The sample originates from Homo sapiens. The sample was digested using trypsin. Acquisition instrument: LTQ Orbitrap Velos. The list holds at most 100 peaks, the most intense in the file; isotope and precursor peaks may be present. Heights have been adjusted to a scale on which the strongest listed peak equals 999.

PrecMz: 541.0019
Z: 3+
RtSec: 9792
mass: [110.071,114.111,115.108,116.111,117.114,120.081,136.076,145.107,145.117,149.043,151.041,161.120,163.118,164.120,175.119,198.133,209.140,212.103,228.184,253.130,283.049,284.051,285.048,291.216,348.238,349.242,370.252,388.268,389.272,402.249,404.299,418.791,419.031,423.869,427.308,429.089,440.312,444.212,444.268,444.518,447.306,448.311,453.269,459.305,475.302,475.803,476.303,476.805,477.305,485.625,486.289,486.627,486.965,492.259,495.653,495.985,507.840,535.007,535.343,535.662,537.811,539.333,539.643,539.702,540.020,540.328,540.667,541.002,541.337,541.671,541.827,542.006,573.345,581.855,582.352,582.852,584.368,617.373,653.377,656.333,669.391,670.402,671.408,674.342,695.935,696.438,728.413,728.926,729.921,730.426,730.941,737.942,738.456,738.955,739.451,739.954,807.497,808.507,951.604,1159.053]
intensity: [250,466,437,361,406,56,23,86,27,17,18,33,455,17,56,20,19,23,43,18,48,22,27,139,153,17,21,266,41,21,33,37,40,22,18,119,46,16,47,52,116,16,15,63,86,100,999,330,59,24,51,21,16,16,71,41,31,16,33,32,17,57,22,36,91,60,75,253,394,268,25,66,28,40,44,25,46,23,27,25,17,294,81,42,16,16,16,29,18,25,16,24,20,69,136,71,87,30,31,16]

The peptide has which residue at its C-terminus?
Lysine, i.e. K.

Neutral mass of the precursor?
1619.984 Da = 3 × (m/z − 1.00728).

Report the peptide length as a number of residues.
It contains 9 residues.

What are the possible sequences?
(+144.10)-K(+144.10)FK(+144.10)DPNAPK(+144.10)
Match probability: 99%
Other candidates: -

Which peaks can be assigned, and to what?
476.30 b4^2+ | 114.11 reporter ion | 115.11 reporter ion | 117.11 reporter ion | 541.34 parent^3+ M+1 | 116.11 reporter ion | 476.81 b4^2+ M+1 | 670.40 y5 | 541.67 parent^3+ M+2 | 388.27 y2 | 541.00 parent^3+ | 291.22 y1 | 671.41 y5 M+1 | 542.01 parent^3+ M+3 | 459.31 y3 | 477.31 b4^2+ M+2 | 120.08 F immonium | 582.35 b6^2+ M+1 | 389.27 y2 M+1 | 581.86 b6^2+ | 418.79 b3^2+ | 951.60 b4 | 573.35 y4 | 653.38 y5-17 | 582.85 b6^2+ M+2 | 617.37 b7^2+

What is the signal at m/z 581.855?
The peak at m/z 581.855 comes from b6^2+, that is, the first 6 residues (KFKDPN), charge 2+.